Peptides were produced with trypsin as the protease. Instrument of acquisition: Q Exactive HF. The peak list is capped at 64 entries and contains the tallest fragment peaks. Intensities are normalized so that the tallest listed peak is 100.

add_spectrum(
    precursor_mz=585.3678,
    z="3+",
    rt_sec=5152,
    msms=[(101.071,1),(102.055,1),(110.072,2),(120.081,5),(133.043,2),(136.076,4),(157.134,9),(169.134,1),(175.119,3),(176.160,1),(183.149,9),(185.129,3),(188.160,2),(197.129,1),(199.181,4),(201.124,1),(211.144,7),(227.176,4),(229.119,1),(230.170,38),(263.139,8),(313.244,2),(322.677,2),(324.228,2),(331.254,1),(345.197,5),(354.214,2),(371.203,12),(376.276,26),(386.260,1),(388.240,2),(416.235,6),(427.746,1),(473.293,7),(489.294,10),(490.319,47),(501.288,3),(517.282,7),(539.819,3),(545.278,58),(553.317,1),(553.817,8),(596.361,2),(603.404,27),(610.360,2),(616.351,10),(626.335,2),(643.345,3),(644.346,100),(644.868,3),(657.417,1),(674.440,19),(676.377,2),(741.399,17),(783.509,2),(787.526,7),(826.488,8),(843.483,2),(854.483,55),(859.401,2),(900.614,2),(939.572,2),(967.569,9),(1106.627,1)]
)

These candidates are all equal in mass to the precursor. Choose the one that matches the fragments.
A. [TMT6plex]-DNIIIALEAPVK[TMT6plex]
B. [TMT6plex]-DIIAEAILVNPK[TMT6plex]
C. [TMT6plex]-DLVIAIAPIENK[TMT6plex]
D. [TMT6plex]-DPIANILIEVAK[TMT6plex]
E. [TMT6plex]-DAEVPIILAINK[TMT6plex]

Which one? E, [TMT6plex]-DAEVPIILAINK[TMT6plex]. The counts of b and y ions that match are 2 for A, 2 for B, 3 for C, 2 for D and 13 for E.

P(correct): 99%
Identified fragments: 644.35 b4 | 545.28 b3 | 854.48 b6 | 490.32 y2 | 230.17 tag ion | 603.40 y3 | 376.28 y1 | 674.44 y4 | 741.40 b5 | 616.35 a4 | 967.57 b7 | 183.15 PI-CO internal | 157.13 LA-CO internal | 826.49 a6 | 517.28 a3 | 473.29 y2-NH3 | 211.14 PI internal | 787.53 y5 | 416.24 b2 | 345.20 b1 | 199.18 II-CO internal | 227.18 II internal | 185.13 LA internal | 626.34 b4-H2O | 324.23 PII internal | 388.24 a2 | 900.61 y6 | 939.57 a7 | 102.06 Imm-E | 657.42 y4-NH3 | 169.13 VP-CO internal | 229.12 EV internal | 197.13 VP internal | 201.12 EV-CO internal